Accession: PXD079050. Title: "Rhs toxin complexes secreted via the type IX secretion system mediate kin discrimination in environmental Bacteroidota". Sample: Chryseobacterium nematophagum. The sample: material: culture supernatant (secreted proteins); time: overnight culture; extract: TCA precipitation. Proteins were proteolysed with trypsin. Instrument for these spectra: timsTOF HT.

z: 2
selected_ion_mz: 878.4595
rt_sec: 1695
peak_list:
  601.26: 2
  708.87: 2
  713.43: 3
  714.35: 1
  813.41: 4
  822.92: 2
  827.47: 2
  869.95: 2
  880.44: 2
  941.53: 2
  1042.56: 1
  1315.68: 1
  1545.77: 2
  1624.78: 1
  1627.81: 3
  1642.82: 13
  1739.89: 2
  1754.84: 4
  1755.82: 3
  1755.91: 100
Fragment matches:
y6	713.43
y7 +N	827.47
y9 +TN	1042.56
y11 +C[+57.0215]I	1315.68
y12^2 +T	708.87
y13 +E	1545.77
y14 +P	1642.82
b5	601.26
b6 +I	714.35
y14-NH3^2	813.41
p-NH3^2	869.95
p	1755.91
Ranking:
* IPETC[+57.0215]ITNNPEIARK, 0.99
Modifications: carbamidomethylation on C5
Formula: C74H126N22O25S
Monoisotopic mass: 1754.8985 Da
Share of listed intensity explained: 88%
Bonds covered: 8 of 14
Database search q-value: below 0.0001
Stretches of unproven order: T7-N8, P10-K15